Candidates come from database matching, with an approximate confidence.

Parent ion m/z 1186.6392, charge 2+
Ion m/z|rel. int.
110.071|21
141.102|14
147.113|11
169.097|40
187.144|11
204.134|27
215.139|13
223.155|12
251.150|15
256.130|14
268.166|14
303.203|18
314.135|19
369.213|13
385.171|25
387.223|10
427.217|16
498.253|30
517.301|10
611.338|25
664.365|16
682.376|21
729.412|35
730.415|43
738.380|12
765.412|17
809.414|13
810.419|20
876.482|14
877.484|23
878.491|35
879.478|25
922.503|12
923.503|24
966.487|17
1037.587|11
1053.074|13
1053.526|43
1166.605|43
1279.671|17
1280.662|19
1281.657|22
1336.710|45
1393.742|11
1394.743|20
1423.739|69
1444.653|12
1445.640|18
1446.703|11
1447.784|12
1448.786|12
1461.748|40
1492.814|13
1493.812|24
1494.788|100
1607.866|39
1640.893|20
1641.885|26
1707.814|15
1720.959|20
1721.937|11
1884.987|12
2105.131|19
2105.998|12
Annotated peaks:
mz,ion
147.113,y1
517.301,y4
664.365,y5
966.487,y8
1053.526,y9
1166.605,y10
1279.671,y11
1336.710,y12
1423.739,y13
1494.788,y14
1607.866,y15
1720.959,y16
2105.131,y20
1053.074,y20^2
169.097,b2
268.166,b3
765.412,b8
878.491,b9
1493.812,b16
141.102,a2
256.130,int(PAS)
385.171,int(PASE)
498.253,int(PASEL)
611.338,int(PASELL)
Proposed sequence: APVPASELLASGILSSSQFEQLK, probability 99%
Calculated monoisotopic mass: 2371.2635 Da
Precursor error: +0.1 ppm
Share of listed intensity explained: 50%
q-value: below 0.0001
Protein's organism: Bos taurus

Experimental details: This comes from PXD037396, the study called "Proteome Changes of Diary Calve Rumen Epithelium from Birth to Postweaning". Taxon: Bos taurus. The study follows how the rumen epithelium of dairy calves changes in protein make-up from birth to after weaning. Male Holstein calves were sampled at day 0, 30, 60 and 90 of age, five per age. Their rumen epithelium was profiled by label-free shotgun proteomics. Sample conditions: strain: Holstein; material: rumen epithelium. Proteins were proteolysed with trypsin. The peptide ions were fragmented by HCD; the mass spectrometer was Q Exactive HF.